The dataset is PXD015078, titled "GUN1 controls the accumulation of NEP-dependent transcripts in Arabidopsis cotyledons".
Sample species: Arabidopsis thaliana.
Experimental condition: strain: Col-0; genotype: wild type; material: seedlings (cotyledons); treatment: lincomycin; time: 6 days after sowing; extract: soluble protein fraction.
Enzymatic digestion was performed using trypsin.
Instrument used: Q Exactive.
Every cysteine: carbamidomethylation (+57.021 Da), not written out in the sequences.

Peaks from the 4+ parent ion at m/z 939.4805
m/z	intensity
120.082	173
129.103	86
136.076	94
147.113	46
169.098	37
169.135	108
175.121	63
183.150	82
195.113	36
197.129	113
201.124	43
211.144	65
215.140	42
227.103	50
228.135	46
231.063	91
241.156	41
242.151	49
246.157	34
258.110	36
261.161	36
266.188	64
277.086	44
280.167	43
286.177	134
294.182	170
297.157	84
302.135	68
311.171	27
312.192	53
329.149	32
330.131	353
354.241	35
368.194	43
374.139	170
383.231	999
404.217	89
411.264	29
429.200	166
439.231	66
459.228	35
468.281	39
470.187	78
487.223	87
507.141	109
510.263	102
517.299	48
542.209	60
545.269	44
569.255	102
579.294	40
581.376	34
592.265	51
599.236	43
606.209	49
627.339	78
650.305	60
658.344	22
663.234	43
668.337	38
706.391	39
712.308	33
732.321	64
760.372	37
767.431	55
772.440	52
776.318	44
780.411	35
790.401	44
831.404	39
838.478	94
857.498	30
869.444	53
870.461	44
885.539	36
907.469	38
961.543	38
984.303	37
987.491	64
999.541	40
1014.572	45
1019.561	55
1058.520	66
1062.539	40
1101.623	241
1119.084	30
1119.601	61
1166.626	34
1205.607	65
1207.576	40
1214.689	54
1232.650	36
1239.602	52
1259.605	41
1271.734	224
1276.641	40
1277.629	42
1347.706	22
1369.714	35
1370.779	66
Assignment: DDVVYSAPAQAAAPVTLVQEAPLTTVDYPEM[Oxidation]IPPVA
Reliability: 60%
Also possible: another sequence or form (prob. 40%)
Fragment assignments: y3 = 286.177; y4 = 383.231; y8 = 869.444; b2 = 231.063; b3 = 330.131; b4 = 429.200; b5 = 592.265; b13 = 1259.605; b7-H2O = 732.321; a3 = 302.135; int(PPV) = 294.182; int(PAQ) = 297.157; int(AAAP) = 311.171; int(PLT) = 312.192; int(QEA) = 329.149; int(APAQ) = 368.194; int(PEM[Oxidation]) = 374.139; int(PVTL) = 411.264; int(PAQAA) = 439.231; int(PEM[Oxidation]I) = 487.223; int(PLTTVD) = 627.339; immonium Y = 136.076